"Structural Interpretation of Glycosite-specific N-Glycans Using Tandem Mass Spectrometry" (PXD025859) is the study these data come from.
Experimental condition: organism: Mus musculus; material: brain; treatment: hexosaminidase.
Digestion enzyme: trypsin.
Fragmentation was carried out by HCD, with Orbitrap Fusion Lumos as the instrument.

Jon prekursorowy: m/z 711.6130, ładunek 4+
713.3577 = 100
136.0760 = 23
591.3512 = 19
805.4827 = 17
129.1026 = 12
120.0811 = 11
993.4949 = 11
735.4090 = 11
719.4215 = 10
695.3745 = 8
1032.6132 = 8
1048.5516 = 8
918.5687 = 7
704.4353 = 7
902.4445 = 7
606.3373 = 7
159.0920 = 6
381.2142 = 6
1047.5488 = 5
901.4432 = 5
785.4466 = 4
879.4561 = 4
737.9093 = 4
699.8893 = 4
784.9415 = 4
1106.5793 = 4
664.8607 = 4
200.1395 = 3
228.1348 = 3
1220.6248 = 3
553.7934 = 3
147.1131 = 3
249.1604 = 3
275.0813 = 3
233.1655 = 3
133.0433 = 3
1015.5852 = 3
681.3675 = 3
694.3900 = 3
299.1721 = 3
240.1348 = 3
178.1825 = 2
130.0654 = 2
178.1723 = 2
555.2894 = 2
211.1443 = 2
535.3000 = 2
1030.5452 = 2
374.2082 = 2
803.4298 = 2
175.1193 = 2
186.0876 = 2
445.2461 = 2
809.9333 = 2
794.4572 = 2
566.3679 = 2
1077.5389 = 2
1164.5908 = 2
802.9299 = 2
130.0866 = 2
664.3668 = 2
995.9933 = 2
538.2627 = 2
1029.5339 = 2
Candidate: GLVHQAIC(+57.02)NLNITLPIYTKESESDQ
Match probability: 0.85
Alternative assignments: n/a
Modifications: carbamidomethylation on C8
Molecular formula: C123H199N33O42S
Error: +2.0 ppm
Bond coverage: 7 of 24
Precursor neutral mass: 2842.423 Da
Cleavage: one end was not made by the enzyme
What each peak is:
713.3577 = 100 "none"
136.0760 = 23 "imm(Y)"
591.3512 = 19 "none"
805.4827 = 17 "none"
129.1026 = 12 "none"
120.0811 = 11 "none"
993.4949 = 11 "b9"
735.4090 = 11 "none"
719.4215 = 10 "b7"
695.3745 = 8 "none"
1032.6132 = 8 "none"
1048.5516 = 8 "none"
918.5687 = 7 "none"
704.4353 = 7 "none"
902.4445 = 7 "none"
606.3373 = 7 "b6"
159.0920 = 6 "none"
381.2142 = 6 "none"
1047.5488 = 5 "none"
901.4432 = 5 "none"
785.4466 = 4 "none"
879.4561 = 4 "b8"
737.9093 = 4 "none"
699.8893 = 4 "none"
784.9415 = 4 "none"
1106.5793 = 4 "b10"
664.8607 = 4 "none"
200.1395 = 3 "none"
228.1348 = 3 "none"
1220.6248 = 3 "b11"
553.7934 = 3 "b10(2+)"
147.1131 = 3 "none"
249.1604 = 3 "none"
275.0813 = 3 "none"
233.1655 = 3 "none"
133.0433 = 3 "imm(C(cam))"
1015.5852 = 3 "none"
681.3675 = 3 "none"
694.3900 = 3 "none"
299.1721 = 3 "none"
240.1348 = 3 "none"
178.1825 = 2 "none"
130.0654 = 2 "none"
178.1723 = 2 "none"
555.2894 = 2 "none"
211.1443 = 2 "none"
535.3000 = 2 "b5"
1030.5452 = 2 "none"
374.2082 = 2 "none"
803.4298 = 2 "none"
175.1193 = 2 "none"
186.0876 = 2 "none"
445.2461 = 2 "none"
809.9333 = 2 "none"
794.4572 = 2 "none"
566.3679 = 2 "none"
1077.5389 = 2 "none"
1164.5908 = 2 "none"
802.9299 = 2 "none"
130.0866 = 2 "none"
664.3668 = 2 "none"
995.9933 = 2 "none"
538.2627 = 2 "none"
1029.5339 = 2 "none"